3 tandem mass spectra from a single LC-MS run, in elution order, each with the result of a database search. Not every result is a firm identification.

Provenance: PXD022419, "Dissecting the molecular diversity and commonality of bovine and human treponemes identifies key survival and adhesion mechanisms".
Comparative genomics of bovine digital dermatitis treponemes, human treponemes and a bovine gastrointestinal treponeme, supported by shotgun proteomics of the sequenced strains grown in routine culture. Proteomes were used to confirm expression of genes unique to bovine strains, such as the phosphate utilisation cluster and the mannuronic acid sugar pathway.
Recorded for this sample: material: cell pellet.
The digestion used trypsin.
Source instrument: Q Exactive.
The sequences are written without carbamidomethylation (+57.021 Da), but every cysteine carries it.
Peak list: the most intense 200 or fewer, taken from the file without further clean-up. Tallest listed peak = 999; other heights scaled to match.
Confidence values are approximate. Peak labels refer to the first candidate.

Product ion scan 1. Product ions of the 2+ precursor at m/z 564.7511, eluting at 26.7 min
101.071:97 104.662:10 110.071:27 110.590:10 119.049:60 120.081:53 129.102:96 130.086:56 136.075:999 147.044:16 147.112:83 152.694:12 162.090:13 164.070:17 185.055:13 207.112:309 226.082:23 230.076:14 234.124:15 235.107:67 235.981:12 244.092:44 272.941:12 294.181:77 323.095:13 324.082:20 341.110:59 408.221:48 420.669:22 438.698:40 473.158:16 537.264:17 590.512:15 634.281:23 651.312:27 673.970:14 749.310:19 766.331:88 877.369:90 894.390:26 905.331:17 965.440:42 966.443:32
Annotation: 147.112 -> y1, 294.181 -> y2, 408.221 -> y3, 537.264 -> y4, 651.312 -> y5, 766.331 -> y6, 894.390 -> y7, 965.440 -> y8, 235.107 -> b2, 129.102 -> y1-H2O, 130.086 -> y1-NH3, 634.281 -> y5-NH3, 749.310 -> y6-NH3, 877.369 -> y7-NH3, 438.698 -> y7-H2O^2, 207.112 -> a2, 230.076 -> int. DN, 244.092 -> int. QD, 473.158 -> int. DNEN, 101.071 -> immonium Q, 120.081 -> immonium F, 136.075 -> immonium Y, 966.443 -> y8 isotope
Peptide call: YAQDNENFK - 99%
Precursor error: -0.6 ppm
Share of listed intensity explained: 86%
Protein: Inner membrane protein YbhL (HMPREF9195_00307, A0AA87TH44)

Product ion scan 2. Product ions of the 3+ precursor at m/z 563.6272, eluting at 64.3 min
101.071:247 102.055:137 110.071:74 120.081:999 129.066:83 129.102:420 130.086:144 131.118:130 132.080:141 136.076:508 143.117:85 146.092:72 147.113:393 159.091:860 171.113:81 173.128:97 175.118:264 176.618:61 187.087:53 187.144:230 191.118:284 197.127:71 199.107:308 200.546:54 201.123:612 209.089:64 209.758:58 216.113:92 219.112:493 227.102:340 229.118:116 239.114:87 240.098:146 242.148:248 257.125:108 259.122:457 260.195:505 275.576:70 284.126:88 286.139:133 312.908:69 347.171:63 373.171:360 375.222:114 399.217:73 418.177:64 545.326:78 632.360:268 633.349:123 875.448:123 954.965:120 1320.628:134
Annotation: 147.113 -> y1, 260.195 -> y2, 375.222 -> y3, 545.326 -> y5, 632.360 -> y6, 875.448 -> y8, 219.112 -> b2, 129.102 -> y1-H2O, 130.086 -> y1-NH3, 191.118 -> a2, 286.139 -> int. GID, 373.171 -> int. SGID, 101.071 -> immonium Q, 102.055 -> immonium E, 120.081 -> immonium F, 159.091 -> immonium W
Peptide call: FAIQQPEGWSGIDIK - 99%
Precursor error: +1.7 ppm
Share of listed intensity explained: 51%
Protein: Uncharacterized protein (HMPREF9195_00888, A0AA87NR89)

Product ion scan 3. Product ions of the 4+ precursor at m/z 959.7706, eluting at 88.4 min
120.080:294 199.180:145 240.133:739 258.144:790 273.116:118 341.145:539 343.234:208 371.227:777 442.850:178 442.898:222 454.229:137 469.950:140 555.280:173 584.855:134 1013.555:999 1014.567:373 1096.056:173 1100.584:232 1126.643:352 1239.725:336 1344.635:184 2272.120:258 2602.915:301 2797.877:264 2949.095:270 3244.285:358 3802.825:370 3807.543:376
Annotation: 1013.555 -> y8, 1126.643 -> y9, 1239.725 -> y10, 258.144 -> b3, 371.227 -> b4, 240.133 -> b3-H2O, 343.234 -> a4, 273.116 -> int. SNA, 341.145 -> int. PEN, 454.229 -> int. IPEN, 120.080 -> immonium F, 1014.567 -> y8 isotope
Peptide call: GSIIIPENITVIDSNAFAGAAELSNVILPEKLEEIR - 60% / another sequence or form - 40%